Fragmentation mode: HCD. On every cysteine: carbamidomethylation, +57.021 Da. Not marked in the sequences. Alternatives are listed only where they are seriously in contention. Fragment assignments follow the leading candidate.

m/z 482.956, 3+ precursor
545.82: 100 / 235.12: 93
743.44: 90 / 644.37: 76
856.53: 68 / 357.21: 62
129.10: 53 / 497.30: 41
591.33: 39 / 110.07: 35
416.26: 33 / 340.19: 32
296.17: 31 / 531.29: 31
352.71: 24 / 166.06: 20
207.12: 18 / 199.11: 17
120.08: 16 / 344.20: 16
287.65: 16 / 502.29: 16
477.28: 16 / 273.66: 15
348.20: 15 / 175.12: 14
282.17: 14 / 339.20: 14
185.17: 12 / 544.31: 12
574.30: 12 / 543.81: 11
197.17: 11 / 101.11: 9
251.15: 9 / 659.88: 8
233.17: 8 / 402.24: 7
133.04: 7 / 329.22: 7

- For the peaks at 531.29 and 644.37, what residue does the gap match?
  Gap: 113.08 | Match: leucine or isoleucine (L/I) | Residue mass: 113.08

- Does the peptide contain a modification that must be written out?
  No, none.

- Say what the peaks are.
  175.12 y1+, 416.26 y3+, 531.29 y4+, 644.37 y5+, 743.44 y6+, 856.53 y7+, 497.30 y8++, 545.82 y9++, 659.88 y11++, 357.21 b3+, 591.33 b5+, 296.17 b5++, 352.71 b6++, 402.24 b7++, 339.20 b3-H2O+, 340.19 b3-NH3+, 574.30 b5-NH3+, 287.65 b5-NH3++, 344.20 b6-NH3++, 101.11 a1+, 329.22 a3+, 477.28 parent-NH3+++, 207.12 PH-CO internal, 235.12 PH internal, 251.15 HL internal, 348.20 PHL internal, 110.07 H immonium

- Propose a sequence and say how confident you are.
  KLDPHLVLDQLR
Match confidence: secure

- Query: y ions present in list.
  y1, y3, y4, y5, y6, y7, y8, y9 and y11.

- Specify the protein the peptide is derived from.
  Myosin-10 (MYH10, P35580), residues 689 to 700; number of other genes with the same peptide: 1.

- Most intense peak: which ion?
  m/z 545.82, ion y9++, the last 9 residues (PHLVLDQLR), charge 2+.